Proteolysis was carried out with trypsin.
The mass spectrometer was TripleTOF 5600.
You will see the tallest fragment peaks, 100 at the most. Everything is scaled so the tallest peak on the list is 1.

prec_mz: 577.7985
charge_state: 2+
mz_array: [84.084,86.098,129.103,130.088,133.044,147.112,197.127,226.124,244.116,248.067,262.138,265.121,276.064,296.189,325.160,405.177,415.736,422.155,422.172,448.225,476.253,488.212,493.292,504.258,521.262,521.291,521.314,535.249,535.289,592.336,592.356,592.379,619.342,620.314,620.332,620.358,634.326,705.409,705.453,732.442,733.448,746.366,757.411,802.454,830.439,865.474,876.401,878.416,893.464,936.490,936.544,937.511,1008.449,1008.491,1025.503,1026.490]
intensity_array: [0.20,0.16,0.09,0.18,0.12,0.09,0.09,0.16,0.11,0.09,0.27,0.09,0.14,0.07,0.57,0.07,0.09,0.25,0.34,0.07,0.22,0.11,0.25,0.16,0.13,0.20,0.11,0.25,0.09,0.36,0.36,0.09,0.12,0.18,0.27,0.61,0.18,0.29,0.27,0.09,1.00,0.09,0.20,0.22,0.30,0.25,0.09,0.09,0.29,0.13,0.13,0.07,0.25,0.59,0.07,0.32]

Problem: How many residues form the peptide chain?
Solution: 10 residues long.

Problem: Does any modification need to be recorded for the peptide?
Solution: Yes, the peptide carries cyclisation to pyroglutamate on the N-terminus and carbamidomethylation on C8.

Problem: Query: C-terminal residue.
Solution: Lysine [K].

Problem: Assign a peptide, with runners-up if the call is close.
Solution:
  [-17.0265]-QGRPVVIC[+57.0215]DK | high

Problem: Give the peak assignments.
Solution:
mz,ion
147.112,y(1)
262.138,y(2)
422.172,y(3)
535.249,y(4)
634.326,y(5)
830.439,y(7)
325.160,b(3)
521.291,b(5)
620.358,b(6)
733.448,b(7)
893.464,b(8)
1008.491,b(9)
129.103,y(1)-H2O
130.088,y(1)-NH3
504.258,b(5)-NH3
592.356,a(6)
865.474,a(8)
197.127,int. PV
248.067,int. C[+57.0215]D-CO
276.064,int. C[+57.0215]D
86.098,imm(L/I)
133.044,imm(C(cam))

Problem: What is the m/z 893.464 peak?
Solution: m/z 893.464 is assigned as b(8), that is, the first 8 residues (QGRPVVIC), charge 1+.